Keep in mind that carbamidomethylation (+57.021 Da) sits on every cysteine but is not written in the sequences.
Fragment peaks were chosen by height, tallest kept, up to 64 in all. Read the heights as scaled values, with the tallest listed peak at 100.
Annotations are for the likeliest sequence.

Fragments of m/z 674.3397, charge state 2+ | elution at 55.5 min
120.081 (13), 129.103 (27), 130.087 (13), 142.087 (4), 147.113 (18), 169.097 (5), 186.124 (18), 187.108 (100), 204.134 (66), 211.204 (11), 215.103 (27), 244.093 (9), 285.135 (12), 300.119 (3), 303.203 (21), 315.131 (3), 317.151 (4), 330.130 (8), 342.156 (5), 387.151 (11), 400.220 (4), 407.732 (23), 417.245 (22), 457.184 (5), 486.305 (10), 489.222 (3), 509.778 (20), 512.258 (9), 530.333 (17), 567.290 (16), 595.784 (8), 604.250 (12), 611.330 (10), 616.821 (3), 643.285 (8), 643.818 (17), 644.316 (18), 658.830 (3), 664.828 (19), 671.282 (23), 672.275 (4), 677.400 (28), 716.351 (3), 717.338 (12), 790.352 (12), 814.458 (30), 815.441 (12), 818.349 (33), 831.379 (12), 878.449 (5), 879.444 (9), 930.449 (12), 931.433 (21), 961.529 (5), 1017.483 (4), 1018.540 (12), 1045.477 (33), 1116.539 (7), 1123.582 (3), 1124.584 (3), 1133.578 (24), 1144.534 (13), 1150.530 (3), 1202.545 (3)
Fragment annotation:
- 147.113: y1
- 204.134: y2
- 303.203: y3
- 417.245: y4
- 530.333: y5
- 677.400: y6
- 814.458: y7
- 407.732: y7(2+)
- 961.529: y8
- 1018.540: y9
- 509.778: y9(2+)
- 1133.578: y10
- 567.290: y10(2+)
- 616.821: y11(2+)
- 215.103: b2
- 330.130: b3
- 387.151: b4
- 671.282: b6
- 818.349: b7
- 931.433: b8
- 1045.477: b9
- 1144.534: b10
- 129.103: y1-H2O
- 130.087: y1-NH3
- 186.124: y2-H2O
- 400.220: y4-NH3
- 1116.539: y10-NH3
- 187.108: a2
- 643.285: a6
- 790.352: a7
- 1017.483: a9
- 285.135: int(FH)
- 342.156: int(GFH)
- 457.184: int(DGFH)
- 489.222: int(GFHF)
- 120.081: imm F
Proposed peptide: DVDGFHFINVGK [very high]
Modified residues: none | Chemical formula: C62H90N16O18 | Calculated mass: 1346.6619 Da | From protein: Bifunctional protein FolD (folD, Q578R0) | Location: 118-129 | Species: Brucella abortus | Neutral mass: 1346.665 Da | Order not shown by the fragments: none

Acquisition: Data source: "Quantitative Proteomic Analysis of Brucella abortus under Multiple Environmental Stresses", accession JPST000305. Sample: Brucella abortus. Experimental condition: strain: 104-M; material: cells. Peptides were produced with trypsin as the protease. Measurements were performed with Q Exactive as the instrument.